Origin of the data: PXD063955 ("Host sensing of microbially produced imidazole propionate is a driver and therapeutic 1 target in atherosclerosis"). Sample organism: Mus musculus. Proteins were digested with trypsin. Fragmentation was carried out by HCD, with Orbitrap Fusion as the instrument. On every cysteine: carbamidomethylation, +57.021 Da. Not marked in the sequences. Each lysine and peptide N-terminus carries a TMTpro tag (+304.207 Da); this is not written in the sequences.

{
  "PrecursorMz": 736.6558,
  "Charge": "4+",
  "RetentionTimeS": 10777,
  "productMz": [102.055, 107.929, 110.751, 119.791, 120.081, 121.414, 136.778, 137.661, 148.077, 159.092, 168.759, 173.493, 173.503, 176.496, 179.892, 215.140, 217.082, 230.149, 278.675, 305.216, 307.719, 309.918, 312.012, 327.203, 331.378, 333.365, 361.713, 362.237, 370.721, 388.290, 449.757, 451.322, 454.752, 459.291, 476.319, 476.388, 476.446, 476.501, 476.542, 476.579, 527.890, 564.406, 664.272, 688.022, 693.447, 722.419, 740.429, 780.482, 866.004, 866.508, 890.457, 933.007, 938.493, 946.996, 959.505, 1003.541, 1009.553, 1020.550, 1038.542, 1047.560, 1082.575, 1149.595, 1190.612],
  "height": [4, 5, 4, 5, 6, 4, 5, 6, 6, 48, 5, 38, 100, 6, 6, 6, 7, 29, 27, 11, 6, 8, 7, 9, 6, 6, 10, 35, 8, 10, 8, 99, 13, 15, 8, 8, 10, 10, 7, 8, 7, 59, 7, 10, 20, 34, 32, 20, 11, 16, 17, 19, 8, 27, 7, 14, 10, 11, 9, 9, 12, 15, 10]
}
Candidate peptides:
1) GPPPSWASEPERPSILSASELK | firm
Chemical formula: C120[13C]14H213N29[15N]4O40
Precursor mass error: -2.0 ppm
Matched intensity: 52%
Cleavages seen: 12 of 21
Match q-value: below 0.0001
Organism: Mus musculus
Fragment matches:
  451.322 y1
  564.406 y2
  693.447 y3
  780.482 y4
  866.004 y13++
  1009.553 y16++
  362.237 b1
  459.291 b2
  740.429 b5
  890.457 b14++
  946.996 b15++
  1003.541 b16++
  1082.575 b18++
  1190.612 b20++
  722.419 b5-H2O
  938.493 b15-NH3++
  1038.542 b17-NH3++
  217.082 int. SE
  102.055 immonium E
  159.092 immonium W
  305.216 intact tag
  866.508 y13++ isotope